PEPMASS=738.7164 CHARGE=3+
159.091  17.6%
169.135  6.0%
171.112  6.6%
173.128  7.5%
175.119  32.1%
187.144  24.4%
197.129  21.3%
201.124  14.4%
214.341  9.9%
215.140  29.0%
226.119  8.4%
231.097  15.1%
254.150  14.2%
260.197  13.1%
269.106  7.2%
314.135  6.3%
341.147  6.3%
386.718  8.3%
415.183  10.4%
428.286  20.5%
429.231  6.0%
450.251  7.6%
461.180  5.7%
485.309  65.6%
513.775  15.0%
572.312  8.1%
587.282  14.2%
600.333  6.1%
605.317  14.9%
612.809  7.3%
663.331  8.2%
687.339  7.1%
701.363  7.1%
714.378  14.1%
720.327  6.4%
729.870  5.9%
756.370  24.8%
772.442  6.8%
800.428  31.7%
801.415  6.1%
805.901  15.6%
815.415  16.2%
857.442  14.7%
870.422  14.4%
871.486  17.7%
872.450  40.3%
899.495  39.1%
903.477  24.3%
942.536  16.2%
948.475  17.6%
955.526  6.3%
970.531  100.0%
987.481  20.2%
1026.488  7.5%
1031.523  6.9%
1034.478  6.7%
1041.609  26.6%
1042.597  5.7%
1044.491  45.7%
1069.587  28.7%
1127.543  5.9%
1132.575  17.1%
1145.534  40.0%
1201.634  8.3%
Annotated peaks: 260.20: y2 | 428.29: y4 | 485.31: y5 | 600.33: y6 | 714.38: y7 | 815.42: y8 | 872.45: y9 | 987.48: y10 | 1044.49: y11 | 1145.53: y12 | 215.14: b2 | 572.31: b5 | 701.36: b6 | 800.43: b7 | 899.50: b8 | 450.25: b8(2+) | 970.53: b9 | 1069.59: b10 | 1026.49: y11-H2O | 1127.54: y12-H2O | 948.48: y19-NH3(2+) | 197.13: b2-H2O | 663.33: b13-NH3(2+) | 187.14: a2 | 942.54: a9 | 1041.61: a10 | 171.11: int(VA) | 173.13: int(VT-CO) | 201.12: int(VT) | 226.12: int(GPA) | 341.15: int(DGPA)
Candidate: LTSNREVVAVTGDGTNDGPALK
Confidence: confident
Molecular formula: C92H156N28O35 | Explained intensity: 65% | Bonds covered: 16 of 21 | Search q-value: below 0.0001 | Stretches of unproven order: L1-T2, S3-R5, P19-A20, L21-K22

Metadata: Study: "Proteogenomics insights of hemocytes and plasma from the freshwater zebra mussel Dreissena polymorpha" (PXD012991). The sample derives from Dreissena polymorpha. The protease used was trypsin. Instrument used: Q Exactive.